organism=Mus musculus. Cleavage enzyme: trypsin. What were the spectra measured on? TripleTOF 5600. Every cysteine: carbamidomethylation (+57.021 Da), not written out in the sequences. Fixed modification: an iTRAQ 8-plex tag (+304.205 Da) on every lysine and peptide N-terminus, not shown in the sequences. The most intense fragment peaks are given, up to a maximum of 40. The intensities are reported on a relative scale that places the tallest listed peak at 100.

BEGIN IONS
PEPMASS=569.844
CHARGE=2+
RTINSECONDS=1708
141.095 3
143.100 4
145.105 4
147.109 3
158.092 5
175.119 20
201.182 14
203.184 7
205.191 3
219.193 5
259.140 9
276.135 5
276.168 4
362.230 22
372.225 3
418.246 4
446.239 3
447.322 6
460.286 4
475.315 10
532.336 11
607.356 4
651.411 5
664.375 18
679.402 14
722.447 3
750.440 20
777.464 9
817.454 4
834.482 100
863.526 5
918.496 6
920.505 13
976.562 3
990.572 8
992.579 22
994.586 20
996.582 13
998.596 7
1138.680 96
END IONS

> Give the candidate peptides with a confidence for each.
GIGFAITR [99%]

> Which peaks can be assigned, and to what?
158.09 = y1-NH3, 175.12 = y1, 259.14 = y2-NH3, 276.14 = int GFA, 276.17 = y2, 362.23 = b1, 372.23 = y3-NH3, 447.32 = a2, 460.29 = y4, 475.32 = b2, 532.34 = b3, 607.36 = y5, 651.41 = a4, 664.38 = y6, 679.40 = b4, 722.45 = a5, 750.44 = b5, 777.46 = y7, 863.53 = b6, 1138.68 = precursor

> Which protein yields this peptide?
Carbonyl reductase [NADPH] 1 (Cbr1, P48758), residues 16 to 23 (not unique: other genes encoding it, 1).

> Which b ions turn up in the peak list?
b1, b2, b3, b4, b5 and b6.